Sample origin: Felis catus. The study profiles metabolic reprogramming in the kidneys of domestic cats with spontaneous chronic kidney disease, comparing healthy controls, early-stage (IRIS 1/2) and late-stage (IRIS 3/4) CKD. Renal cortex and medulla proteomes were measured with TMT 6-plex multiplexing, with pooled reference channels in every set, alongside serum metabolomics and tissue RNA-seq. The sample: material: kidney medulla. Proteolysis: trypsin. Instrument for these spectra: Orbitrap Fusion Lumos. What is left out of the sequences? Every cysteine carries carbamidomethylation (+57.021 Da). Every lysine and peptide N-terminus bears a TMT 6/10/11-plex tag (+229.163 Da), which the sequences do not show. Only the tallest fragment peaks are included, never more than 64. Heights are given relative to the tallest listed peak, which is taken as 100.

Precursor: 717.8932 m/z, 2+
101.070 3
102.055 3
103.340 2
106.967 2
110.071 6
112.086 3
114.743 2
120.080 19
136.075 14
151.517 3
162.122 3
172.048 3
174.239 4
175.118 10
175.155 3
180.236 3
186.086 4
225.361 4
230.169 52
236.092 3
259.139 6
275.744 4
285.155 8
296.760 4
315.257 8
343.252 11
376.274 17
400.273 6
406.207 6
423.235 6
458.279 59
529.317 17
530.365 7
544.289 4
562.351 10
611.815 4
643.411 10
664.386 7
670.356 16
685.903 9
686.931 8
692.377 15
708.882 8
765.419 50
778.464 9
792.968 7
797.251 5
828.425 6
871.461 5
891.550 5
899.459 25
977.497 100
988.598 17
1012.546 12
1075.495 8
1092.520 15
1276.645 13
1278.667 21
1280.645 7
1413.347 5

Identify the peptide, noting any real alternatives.
IDPDTGAIFTR
Est. probability: 0.99

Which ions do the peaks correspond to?
112.086 [imm(R-17)], 120.080 [imm(F)], 175.118 [y1], 230.169 [whole tag], 259.139 [y2-17], 315.257 [a1], 343.252 [b1], 406.207 [y3-17], 423.235 [y3], 458.279 [b2], 670.356 [b4], 708.882 [precursor-18^2], 765.419 [y7], 828.425 [b6], 871.461 [a7], 899.459 [b7], 977.497 [y9], 1012.546 [b8], 1075.495 [y10-17], 1092.520 [y10]

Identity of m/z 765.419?
m/z 765.419 is labelled y7, which refers to the last 7 residues (TGAIFTR), charge 1+.